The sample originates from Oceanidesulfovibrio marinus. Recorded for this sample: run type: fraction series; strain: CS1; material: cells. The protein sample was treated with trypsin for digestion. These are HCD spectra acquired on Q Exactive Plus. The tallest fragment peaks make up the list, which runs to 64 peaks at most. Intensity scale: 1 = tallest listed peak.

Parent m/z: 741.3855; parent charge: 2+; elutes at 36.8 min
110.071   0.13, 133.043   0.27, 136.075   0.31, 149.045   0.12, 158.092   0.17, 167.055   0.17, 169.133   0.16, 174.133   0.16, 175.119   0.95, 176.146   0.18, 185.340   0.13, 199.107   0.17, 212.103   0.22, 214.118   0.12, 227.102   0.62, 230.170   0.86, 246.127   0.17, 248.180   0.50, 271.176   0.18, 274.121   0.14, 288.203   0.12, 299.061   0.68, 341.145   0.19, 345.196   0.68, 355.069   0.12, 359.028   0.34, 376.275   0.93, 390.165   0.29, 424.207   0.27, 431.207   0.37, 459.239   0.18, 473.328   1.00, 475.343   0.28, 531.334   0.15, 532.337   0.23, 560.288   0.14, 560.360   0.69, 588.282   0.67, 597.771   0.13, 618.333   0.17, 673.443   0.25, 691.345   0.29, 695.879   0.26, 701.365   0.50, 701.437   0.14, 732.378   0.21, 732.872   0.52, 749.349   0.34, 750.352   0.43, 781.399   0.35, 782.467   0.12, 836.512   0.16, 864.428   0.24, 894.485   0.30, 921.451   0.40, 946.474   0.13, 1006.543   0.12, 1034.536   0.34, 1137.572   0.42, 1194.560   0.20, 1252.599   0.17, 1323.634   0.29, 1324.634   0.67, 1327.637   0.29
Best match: (tmt)-DNEIYGIC(cam)LR (prob. 0.99)
Chemical formula: C61[13C]4H105N16[15N]O20S
Monoisotopic mass: 1480.7547 Da
Mass error: +1.2 ppm
Backbone bonds with an ion: 9 of 9
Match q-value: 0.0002
Stretches of unproven order: none
Assigned peaks:
175.119: y1
230.170: cleaved tag
345.196: b1
588.282: b3
732.872: precursor-NH3^2+
701.365: b4
1137.572: y9
921.451: b6
431.207: y3-NH3
781.399: y6
1034.536: b7
136.075: imm Y
894.485: y7
133.043: imm C(cam)
864.428: b5
732.378: precursor-H2O^2+
1194.560: b8
459.239: b2
271.176: y2-NH3
618.333: y5
158.092: y1-NH3
560.288: a3
1006.543: a7
288.203: y2